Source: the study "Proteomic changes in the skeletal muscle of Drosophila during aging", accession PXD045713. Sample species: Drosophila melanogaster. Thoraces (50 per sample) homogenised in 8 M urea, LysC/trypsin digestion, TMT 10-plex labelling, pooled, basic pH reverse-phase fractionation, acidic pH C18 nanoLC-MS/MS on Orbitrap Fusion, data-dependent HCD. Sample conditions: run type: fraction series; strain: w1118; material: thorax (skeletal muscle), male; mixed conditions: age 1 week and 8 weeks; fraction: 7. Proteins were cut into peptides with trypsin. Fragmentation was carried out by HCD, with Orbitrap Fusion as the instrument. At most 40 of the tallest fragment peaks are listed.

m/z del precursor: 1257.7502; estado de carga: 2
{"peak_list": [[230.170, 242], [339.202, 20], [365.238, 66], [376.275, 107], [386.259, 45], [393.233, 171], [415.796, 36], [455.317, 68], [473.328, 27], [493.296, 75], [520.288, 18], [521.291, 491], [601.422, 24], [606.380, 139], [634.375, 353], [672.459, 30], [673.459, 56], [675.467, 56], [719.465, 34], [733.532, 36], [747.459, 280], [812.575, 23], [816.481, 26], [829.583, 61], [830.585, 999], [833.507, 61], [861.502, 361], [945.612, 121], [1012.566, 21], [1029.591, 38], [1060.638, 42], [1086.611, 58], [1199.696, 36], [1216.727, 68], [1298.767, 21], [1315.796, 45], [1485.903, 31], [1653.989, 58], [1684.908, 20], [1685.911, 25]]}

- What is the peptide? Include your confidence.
  (+229.16)-YQILNPAGIVGVDDPK(+229.16)K(+229.16) (99%)

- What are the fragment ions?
  230.170,tag ion
339.202,int(PAGI)
365.238,a1
376.275,y1
393.233,b1
455.317,int(PK(+229.16))
493.296,a2
521.291,b2
606.380,a3
634.375,b3
719.465,a4
733.532,y2
747.459,b4
812.575,y3-H2O
830.585,y3
833.507,a5
861.502,b5
945.612,y4
1012.566,b7-NH3
1029.591,b7
1060.638,y5
1086.611,b8
1199.696,b9
1216.727,y7
1298.767,b10
1315.796,y8
1485.903,y10
1653.989,y12
1684.908,b14
1685.911,b14 iso1

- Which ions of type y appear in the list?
  y1, y2, y3, y4, y5, y7, y8, y10 and y12.

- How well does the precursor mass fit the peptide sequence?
  The theoretical value, m/z 1257.7486, yields a relative error of +1.3 ppm.

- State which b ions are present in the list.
  b1, b2, b3, b4, b5, b7, b8, b9, b10 and b14.

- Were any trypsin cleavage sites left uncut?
  The missed-cleavage count is 1, with no cut after K16.